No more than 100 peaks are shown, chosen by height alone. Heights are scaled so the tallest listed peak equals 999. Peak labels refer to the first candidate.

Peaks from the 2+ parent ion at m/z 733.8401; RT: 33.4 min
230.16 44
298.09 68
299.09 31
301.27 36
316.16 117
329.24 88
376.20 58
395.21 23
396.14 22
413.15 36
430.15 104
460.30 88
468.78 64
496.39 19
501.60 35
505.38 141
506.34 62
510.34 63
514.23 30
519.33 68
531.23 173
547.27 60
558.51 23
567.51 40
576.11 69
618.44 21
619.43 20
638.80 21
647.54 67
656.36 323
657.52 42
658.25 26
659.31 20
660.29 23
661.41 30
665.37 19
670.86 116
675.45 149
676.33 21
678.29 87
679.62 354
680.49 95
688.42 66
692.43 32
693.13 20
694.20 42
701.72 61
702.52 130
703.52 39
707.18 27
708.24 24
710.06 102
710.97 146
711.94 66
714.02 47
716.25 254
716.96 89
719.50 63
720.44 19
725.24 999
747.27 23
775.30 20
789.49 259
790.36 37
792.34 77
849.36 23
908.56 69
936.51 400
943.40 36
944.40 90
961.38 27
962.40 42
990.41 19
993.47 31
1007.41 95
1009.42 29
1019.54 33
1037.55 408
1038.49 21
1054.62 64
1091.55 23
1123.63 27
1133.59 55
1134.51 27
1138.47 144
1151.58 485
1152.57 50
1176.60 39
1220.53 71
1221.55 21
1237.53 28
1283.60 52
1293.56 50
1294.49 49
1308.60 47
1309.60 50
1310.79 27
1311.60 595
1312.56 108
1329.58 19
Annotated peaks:
y(2) +C(+57.02)H 316.16
y(3) +N 430.15
y(4) +T 531.23
y(5) +F 678.29
y(6) +N 792.34
y(8) +SQ 1007.41
y(9) +M 1138.47
b(1) +(+229.16)-V 329.24
b(2) +M 460.30
b(3) +S 547.27
b(4) +Q 675.45
b(5) +N 789.49
b(6) +F 936.51
b(7) +T 1037.55
b(8) +N 1151.58
b(9) +C(+57.02) 1311.60
y(2)-18 298.09
y(3)-17 413.15
y(4)-17 514.23
y(5)-18 660.29
y(6)-17 775.30
y(8)-17 990.41
b(7)-18 1019.54
b(8)-18 1133.59
b(9)-18 1293.56
a(1) 301.27
a(3) 519.33
a(8) 1123.63
a(9) 1283.60
parent-18^2 725.24
b(4)+i 676.33
b(5)+i 790.36
b(7)+i 1038.49
b(8)+i 1152.57
b(9)-18+i 1294.49
b(9)+i 1312.56
Candidates, best first:
#1 (+229.16)-VMSQNFTNC(+57.02)H | confident, 99%
Modified residues: a TMT 6/10/11-plex tag on the N-terminus and carbamidomethylation on C9
Calculated mass: 1465.6645 Da
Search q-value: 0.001
Source protein: Ras GTPase-activating protein-binding protein 1 (G3BP1, Q13283)
Termini: one end was not made by the enzyme

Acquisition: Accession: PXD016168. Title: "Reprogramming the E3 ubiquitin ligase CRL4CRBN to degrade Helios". organism=Homo sapiens. The sample: run type: fraction series; strain: Jurkat; material: cells; health: T-cell acute lymphoblastic leukemia cell line; time: 4 hours; tmt channels: vehicle (DMSO) x3, ALV1 1 µM, ALV2 1 µM; fraction: 3. The enzyme used for digestion was trypsin. The fragmentation method was CID, and the measurements were made on Orbitrap Fusion Lumos. The fragment scans are low resolution (about ±0.5 m/z).